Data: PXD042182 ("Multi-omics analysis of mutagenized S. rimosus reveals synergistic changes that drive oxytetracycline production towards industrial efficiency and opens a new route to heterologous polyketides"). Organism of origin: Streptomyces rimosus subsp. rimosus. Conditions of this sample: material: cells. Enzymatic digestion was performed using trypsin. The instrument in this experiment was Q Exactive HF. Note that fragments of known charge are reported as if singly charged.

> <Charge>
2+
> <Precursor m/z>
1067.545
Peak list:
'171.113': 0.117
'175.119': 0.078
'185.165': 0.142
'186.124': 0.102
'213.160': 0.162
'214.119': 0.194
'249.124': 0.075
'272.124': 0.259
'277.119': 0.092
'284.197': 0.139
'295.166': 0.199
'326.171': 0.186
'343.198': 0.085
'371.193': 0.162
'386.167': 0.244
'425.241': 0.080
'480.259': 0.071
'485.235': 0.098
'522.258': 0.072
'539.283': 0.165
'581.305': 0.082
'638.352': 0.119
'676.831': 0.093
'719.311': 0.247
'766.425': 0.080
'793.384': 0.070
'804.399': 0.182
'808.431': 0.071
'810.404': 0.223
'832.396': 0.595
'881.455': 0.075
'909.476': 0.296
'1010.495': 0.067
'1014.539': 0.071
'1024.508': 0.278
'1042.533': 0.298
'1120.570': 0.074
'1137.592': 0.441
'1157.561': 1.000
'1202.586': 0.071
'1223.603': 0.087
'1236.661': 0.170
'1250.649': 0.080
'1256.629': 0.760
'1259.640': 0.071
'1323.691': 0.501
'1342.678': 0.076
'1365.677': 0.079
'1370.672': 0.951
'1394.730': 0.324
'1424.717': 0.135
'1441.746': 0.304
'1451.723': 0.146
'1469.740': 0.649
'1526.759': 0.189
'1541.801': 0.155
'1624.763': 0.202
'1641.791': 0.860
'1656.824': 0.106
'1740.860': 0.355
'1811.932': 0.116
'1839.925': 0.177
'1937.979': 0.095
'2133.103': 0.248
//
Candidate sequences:
* FEDGNRLPLDVNVGDVVLY | secure, 99%
Modified residues: none; Elemental formula: C96H148N24O31; Calculated monoisotopic mass: 2133.0742 Da; Bonds covered: 12 of 18; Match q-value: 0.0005; Species: Streptomyces rimosus; Measured neutral mass: 2133.075 Da
Peaks accounted for: 185.165 (VL-CO internal); 186.124 (VN-CO internal); 213.160 (VL internal); 214.119 (VN internal); 249.124 (a2); 272.124 (VGD internal); 277.119 (b2); 295.166 (y2); 326.171 (PLD internal); 371.193 (VGDV internal); 386.167 (NVGD internal); 425.241 (PLDV internal); 539.283 (PLDVN internal); 638.352 (PLDVNV internal); 676.831 (b12-H2O++); 719.311 (b6); 804.399 (a7); 832.396 (b7); 1014.539 (a9); 1042.533 (b9); 1157.561 (b10); 1256.629 (b11); 1342.678 (a12); 1370.672 (b12); 1441.746 (a13); 1451.723 (b13-H2O); 1469.740 (b13); 1526.759 (b14); 1624.763 (b15-NH3); 1641.791 (b15); 1740.860 (b16); 1811.932 (a17); 1839.925 (b17)